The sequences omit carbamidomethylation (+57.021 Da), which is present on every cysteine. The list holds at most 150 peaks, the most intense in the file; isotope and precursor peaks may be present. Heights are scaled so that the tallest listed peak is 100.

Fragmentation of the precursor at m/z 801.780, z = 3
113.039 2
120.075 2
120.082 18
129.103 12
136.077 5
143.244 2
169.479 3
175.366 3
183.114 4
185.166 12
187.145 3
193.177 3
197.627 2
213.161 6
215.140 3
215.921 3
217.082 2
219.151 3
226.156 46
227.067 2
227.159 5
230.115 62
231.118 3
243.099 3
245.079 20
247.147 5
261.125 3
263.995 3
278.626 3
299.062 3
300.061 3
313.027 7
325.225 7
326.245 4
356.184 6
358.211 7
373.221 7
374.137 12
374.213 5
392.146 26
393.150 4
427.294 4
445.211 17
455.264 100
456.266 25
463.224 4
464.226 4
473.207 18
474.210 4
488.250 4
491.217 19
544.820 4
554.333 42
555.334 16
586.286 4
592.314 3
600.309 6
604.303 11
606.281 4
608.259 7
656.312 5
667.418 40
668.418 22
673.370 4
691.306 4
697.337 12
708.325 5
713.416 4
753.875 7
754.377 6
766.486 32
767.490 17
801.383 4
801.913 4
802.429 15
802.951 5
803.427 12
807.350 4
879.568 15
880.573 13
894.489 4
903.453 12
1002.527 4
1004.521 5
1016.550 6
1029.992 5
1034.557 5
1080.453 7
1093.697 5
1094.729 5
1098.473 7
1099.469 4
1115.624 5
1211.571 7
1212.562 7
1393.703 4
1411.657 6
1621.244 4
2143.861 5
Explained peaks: 120.08: immonium F | 136.08: immonium Y | 185.17: internal-VL-CO | 187.15: internal-TL-CO | 213.16: internal-VL | 215.14: internal-TL | 217.08: a2 | 219.15: internal-FV-CO | 226.16: internal-PK | 227.07: b2-H2O | 227.16: internal-PK M+1 | 230.12: y2 | 231.12: y2 M+1 | 245.08: b2 | 247.15: internal-FV | 325.23: internal-VPK | 326.25: internal-LLV | 358.21: y3 | 374.14: b3-H2O | 392.15: b3 | 393.15: b3 M+1 | 427.29: internal-LVTL | 455.26: y4 | 456.27: y4 M+1 | 463.22: a4 | 473.21: b4-H2O | 474.21: b4-H2O M+1 | 491.22: b4 | 554.33: y5 | 555.33: y5 M+1 | 586.29: b5-H2O | 604.30: b5 | 667.42: y6 | 668.42: y6 M+1 | 766.49: y7 | 767.49: y7 M+1 | 879.57: y8 | 880.57: y8 M+1 | 1080.45: b9-H2O | 1093.70: y10 | 1098.47: b9 | 1099.47: b9 M+1
Top candidate: EDFVLDSEYLVTLLVIVPKPN
Reliability: 99%
Runners-up: none in contention
Formula: C113H179N23O34
Monoisotopic mass: 2402.2985 Da
Matched intensity: 69%
Bond coverage: 13 of 20
Observed mass: 2402.318 Da

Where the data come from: This sample is of Homo sapiens origin. MS/MS fragmentation: HCD.